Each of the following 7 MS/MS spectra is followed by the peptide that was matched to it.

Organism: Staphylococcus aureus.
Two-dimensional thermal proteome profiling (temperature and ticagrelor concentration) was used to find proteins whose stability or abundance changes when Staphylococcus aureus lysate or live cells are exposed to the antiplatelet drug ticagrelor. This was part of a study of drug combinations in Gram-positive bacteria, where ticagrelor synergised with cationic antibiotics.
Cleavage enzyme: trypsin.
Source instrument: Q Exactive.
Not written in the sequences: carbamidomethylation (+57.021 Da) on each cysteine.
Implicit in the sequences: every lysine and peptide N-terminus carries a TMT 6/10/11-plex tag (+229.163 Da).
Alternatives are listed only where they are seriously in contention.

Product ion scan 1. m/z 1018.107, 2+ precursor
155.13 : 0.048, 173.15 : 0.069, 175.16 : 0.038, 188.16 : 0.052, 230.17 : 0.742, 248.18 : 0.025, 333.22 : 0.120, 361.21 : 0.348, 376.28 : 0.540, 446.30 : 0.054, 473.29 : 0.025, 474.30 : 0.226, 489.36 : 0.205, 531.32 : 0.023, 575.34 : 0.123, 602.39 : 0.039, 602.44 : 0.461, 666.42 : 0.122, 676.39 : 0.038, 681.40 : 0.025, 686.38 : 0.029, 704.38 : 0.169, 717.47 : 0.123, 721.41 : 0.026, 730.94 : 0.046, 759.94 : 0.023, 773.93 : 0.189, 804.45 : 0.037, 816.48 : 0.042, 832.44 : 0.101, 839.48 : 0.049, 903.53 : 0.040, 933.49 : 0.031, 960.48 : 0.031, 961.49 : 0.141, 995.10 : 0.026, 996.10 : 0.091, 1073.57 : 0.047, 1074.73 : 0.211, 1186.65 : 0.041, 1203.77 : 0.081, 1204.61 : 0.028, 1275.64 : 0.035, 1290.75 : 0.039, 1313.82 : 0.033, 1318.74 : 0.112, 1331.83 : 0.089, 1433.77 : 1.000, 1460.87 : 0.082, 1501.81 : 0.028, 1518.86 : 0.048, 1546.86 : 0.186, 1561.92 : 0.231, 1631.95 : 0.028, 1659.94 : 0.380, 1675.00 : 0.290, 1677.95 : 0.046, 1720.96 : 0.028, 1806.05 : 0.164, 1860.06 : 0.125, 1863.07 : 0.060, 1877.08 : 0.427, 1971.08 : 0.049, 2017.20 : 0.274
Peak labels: 1433.77 = b8, 230.17 = cleaved tag, 376.28 = y1, 602.44 = y3, 1659.94 = b10, 361.21 = b1, 1675.00 = y10, 1561.92 = y9, 474.30 = b2, 1074.73 = y5, 489.36 = y2, 773.93 = b9 2+, 1546.86 = b9, 704.38 = b4, 961.49 = b6, 575.34 = b3, 717.47 = y4, 666.42 = y7 2+, 333.22 = a1, 1318.74 = b7, 832.44 = b5, 1331.83 = y7, 1460.87 = y8, 1203.77 = y6, 446.30 = a2, 1518.86 = a9, 730.94 = y8 2+, 602.39 = y6 2+, 1290.75 = a7, 676.39 = a4, 804.45 = a5, 1313.82 = y7-H2O, 933.49 = a6, 686.38 = b4-H2O, 1631.95 = a10, 473.29 = int. KD
Best candidate: MLTEQEKDIIK
Conf.: very high

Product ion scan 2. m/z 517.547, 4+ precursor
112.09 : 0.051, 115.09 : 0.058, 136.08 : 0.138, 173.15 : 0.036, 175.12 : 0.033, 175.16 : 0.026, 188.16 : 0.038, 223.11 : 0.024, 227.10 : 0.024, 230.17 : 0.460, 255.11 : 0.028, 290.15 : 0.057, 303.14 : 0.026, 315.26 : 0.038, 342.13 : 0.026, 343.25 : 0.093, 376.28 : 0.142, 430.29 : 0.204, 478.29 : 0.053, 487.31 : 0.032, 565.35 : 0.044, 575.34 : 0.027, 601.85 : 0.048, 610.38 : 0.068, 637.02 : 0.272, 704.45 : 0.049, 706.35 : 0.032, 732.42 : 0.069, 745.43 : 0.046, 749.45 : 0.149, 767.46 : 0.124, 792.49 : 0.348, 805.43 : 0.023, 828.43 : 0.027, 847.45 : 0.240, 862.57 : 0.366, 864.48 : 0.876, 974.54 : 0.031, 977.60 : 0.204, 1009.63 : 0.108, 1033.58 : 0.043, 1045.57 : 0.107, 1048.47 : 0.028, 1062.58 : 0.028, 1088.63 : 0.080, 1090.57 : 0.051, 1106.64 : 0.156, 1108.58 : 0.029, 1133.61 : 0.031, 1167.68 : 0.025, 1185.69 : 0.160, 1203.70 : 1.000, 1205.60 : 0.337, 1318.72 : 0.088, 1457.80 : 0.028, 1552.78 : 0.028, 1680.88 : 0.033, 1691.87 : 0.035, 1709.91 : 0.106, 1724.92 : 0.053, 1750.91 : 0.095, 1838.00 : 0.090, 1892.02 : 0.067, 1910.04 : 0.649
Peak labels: 1203.70 = y6, 864.48 = b5, 230.17 = cleaved tag, 862.57 = y3, 1205.60 = b8, 847.45 = b5-NH3, 977.60 = y4, 430.29 = b2, 1185.69 = y6-H2O, 1106.64 = y5, 749.45 = b4, 376.28 = y1, 136.08 = imm(Y), 343.25 = b1, 1318.72 = y7, 1088.63 = y5-H2O, 732.42 = b4-NH3, 1724.92 = y10, 112.09 = imm(R-NH3), 1090.57 = b7, 565.35 = a3, 315.26 = a1, 487.31 = y2-H2O, 1457.80 = y8-NH3, 1062.58 = a7, 575.34 = b3-H2O, 828.43 = int. PEDKE, 342.13 = int. DPE, 227.10 = int. PE
Best candidate: LSYRDPEDKEK
Conf.: very high

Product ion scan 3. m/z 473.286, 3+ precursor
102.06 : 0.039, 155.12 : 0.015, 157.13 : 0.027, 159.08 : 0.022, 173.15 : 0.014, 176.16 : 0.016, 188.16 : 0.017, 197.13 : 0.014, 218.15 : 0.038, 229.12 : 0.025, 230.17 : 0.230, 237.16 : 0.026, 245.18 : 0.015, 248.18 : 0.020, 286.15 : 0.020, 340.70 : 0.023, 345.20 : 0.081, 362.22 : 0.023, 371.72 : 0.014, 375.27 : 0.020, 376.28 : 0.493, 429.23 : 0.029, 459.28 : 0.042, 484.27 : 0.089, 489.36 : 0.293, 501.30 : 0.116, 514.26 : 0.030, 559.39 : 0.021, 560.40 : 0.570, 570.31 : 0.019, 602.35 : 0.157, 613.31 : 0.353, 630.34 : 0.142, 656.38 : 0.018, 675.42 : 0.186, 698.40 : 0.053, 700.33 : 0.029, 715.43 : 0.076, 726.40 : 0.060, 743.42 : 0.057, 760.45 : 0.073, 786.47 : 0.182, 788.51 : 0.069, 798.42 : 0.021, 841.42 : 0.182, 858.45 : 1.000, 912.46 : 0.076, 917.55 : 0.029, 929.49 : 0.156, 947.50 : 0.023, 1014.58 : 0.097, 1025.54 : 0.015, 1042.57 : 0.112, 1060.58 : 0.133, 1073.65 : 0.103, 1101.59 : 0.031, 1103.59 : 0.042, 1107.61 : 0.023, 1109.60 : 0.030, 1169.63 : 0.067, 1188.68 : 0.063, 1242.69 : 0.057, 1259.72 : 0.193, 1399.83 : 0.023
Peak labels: 858.45 = b5, 560.40 = y3, 376.28 = y1, 613.31 = b3-NH3, 489.36 = y2, 230.17 = cleaved tag, 675.42 = y4, 841.42 = b5-NH3, 602.35 = a3, 929.49 = b6, 630.34 = b3, 501.30 = b2, 1042.57 = b7, 1073.65 = y7, 1014.58 = a7, 484.27 = b2-NH3, 345.20 = b1, 912.46 = b6-NH3, 715.43 = a4, 788.51 = y5, 726.40 = b4-NH3, 743.42 = b4, 459.28 = y6 2+, 102.06 = imm(E), 514.26 = int. REID, 917.55 = y6, 229.12 = int. ID, 286.15 = int. RE, 1025.54 = b7-NH3, 245.18 = y2 2+
Best candidate: DREIDALK
Conf.: very high

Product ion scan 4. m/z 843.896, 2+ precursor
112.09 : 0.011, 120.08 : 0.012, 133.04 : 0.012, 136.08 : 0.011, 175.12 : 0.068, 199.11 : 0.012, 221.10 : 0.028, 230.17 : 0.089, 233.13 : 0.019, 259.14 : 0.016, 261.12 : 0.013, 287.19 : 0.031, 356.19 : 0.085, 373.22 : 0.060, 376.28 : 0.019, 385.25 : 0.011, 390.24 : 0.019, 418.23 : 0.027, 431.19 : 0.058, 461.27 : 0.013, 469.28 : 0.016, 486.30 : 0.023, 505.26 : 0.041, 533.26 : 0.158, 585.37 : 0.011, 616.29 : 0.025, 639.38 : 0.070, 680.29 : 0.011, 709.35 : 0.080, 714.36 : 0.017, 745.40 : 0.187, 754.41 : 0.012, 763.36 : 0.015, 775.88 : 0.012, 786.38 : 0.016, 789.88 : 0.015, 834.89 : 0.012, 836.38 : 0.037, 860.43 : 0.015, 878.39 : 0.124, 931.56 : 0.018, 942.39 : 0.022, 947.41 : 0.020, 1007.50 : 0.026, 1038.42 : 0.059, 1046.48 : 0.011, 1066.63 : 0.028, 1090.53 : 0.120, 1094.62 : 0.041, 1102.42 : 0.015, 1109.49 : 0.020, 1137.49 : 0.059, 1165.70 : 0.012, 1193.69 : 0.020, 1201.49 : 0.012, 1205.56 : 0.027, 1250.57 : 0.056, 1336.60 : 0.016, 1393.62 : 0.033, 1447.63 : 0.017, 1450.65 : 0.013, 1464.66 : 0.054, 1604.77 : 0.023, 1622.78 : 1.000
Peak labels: 745.40 = y6, 533.26 = b3, 878.39 = b6-CH4SO, 1090.53 = y9-CH4SO, 230.17 = cleaved tag, 356.19 = y3-NH3, 175.12 = y1, 373.22 = y3, 1038.42 = b7-CH4SO, 1137.49 = b8-CH4SO, 1250.57 = b9-CH4SO, 505.26 = a3, 1393.62 = b10-H2O, 287.19 = b1, 1205.56 = y10-CH4SO, 418.23 = b2, 1007.50 = y8, 616.29 = b4-CH4SO, 486.30 = y4, 942.39 = b6, 390.24 = a2, 1336.60 = y11-CH4SO, 469.28 = y4-NH3, 259.14 = y2-NH3, 1102.42 = b7, 763.36 = b5-CH4SO, 860.43 = y7, 1201.49 = b8, 834.89 = parent-H2O 2+, 120.08 = imm(F), 133.04 = imm(C(cam)), 585.37 = y5, 112.09 = imm(R-NH3), 680.29 = b4
Best candidate: GMDM[Oxidation]FDCVLPTR
Conf.: very high

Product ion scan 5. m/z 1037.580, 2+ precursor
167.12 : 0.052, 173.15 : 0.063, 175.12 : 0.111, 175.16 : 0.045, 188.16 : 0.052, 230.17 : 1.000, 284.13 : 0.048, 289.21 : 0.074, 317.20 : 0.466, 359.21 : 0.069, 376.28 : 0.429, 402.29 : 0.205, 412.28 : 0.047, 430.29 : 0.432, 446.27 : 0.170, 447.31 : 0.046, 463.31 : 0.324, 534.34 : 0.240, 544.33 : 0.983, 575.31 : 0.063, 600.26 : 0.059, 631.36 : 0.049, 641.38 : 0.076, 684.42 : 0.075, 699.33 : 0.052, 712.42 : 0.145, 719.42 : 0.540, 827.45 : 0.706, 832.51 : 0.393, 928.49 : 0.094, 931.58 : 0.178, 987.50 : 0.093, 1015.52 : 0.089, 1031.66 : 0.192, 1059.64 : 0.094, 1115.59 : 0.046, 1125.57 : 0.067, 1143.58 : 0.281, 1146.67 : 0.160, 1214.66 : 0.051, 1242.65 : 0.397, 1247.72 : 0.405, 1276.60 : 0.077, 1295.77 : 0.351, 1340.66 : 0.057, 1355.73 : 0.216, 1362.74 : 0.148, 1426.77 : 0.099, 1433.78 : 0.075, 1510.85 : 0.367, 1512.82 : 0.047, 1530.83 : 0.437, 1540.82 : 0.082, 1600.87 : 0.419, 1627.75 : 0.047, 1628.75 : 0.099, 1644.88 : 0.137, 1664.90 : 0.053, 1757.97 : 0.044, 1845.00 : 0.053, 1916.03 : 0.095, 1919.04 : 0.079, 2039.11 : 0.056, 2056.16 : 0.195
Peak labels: 230.17 = cleaved tag, 544.33 = b3, 827.45 = b6, 719.42 = y5, 317.20 = b1, 1530.83 = y13, 430.29 = b2, 376.28 = y1, 1247.72 = y10, 1242.65 = b10, 832.51 = y6, 463.31 = y2, 1143.58 = b9, 534.34 = y3, 1355.73 = b11, 402.29 = a2, 931.58 = y7, 1146.67 = y9, 1362.74 = y11, 712.42 = b5, 1644.88 = y14, 1426.77 = b12, 928.49 = b7, 1059.64 = y8, 1015.52 = b8, 1540.82 = b13, 641.38 = b4, 684.42 = a5, 1433.78 = y12, 289.21 = a1, 1125.57 = b9-H2O, 600.26 = int. PADTSQ, 1214.66 = a10, 631.36 = y4-NH3, 284.13 = int. PAD, 412.28 = b2-H2O, 1512.82 = y13-H2O, 1115.59 = a9, 1757.97 = y15
Best candidate: SINPADTSQVIANASK
Conf.: very high

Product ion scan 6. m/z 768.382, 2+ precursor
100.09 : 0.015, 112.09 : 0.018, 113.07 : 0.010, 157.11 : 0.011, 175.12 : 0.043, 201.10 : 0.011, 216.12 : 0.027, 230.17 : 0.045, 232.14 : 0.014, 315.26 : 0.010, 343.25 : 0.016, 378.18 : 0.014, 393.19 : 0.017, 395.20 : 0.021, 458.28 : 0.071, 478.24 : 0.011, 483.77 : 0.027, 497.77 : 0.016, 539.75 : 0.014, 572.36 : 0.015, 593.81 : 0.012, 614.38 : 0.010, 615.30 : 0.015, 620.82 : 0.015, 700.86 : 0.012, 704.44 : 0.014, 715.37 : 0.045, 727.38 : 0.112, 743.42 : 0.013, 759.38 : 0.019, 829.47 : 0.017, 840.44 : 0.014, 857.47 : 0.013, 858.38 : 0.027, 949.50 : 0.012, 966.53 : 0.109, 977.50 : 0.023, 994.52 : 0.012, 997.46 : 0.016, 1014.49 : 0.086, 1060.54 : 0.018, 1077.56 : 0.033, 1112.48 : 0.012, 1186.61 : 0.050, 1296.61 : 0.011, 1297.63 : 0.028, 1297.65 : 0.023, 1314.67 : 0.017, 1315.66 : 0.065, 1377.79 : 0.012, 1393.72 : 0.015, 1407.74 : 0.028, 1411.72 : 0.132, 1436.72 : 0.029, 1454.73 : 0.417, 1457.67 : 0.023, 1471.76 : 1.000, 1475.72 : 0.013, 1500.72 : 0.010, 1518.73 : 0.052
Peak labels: 966.53 = a6, 1014.49 = y8-CH4SO, 458.28 = b2, 230.17 = cleaved tag, 175.12 = y1, 1077.56 = b7-CH4SO, 858.38 = y7-CH4SO, 977.50 = b6-NH3, 1297.65 = b9-CH4SO, 395.20 = y3, 759.38 = parent-H2O 2+, 112.09 = imm(R-NH3), 829.47 = a5, 497.77 = b6 2+, 343.25 = b1, 615.30 = y5-CH4SO, 539.75 = y8 2+, 232.14 = y2, 378.18 = y3-NH3, 840.44 = b5-NH3, 743.42 = b4, 857.47 = b5, 994.52 = b6, 157.11 = y1-H2O, 478.24 = y4-CH4SO, 614.38 = b3, 315.26 = a1
Best candidate: IDRENHM[Oxidation]YGR
Conf.: high

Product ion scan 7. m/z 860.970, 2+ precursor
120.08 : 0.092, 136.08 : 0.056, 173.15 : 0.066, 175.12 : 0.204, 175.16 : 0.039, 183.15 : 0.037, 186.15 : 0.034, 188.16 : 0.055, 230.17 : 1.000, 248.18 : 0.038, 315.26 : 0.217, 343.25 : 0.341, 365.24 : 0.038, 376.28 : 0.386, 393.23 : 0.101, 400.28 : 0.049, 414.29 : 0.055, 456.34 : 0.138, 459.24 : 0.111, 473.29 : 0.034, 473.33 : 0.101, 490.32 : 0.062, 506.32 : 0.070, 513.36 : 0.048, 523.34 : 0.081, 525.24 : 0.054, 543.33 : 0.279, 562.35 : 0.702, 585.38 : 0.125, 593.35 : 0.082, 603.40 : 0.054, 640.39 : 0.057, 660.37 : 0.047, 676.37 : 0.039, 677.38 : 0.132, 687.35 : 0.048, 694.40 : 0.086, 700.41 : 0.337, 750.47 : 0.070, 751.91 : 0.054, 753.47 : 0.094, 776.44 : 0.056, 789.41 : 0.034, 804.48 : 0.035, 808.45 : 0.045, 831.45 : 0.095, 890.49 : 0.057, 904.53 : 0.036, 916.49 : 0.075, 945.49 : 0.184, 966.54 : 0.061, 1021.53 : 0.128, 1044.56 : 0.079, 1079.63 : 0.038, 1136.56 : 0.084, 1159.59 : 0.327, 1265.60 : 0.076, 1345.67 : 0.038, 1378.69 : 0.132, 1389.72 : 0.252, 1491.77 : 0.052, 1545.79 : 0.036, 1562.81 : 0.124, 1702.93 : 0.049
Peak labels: 230.17 = cleaved tag, 562.35 = y2, 376.28 = y1, 343.25 = b1, 700.41 = b4, 1159.59 = b8, 315.26 = a1, 945.49 = b6, 456.34 = b2, 677.38 = y3, 1378.69 = y9, 1021.53 = y6, 585.38 = b3, 831.45 = b5, 1136.56 = y7, 1044.56 = b7, 1265.60 = y8, 890.49 = y5, 776.44 = y4, 1345.67 = b9
Best candidate: ILEDMNVDWK
Conf.: very high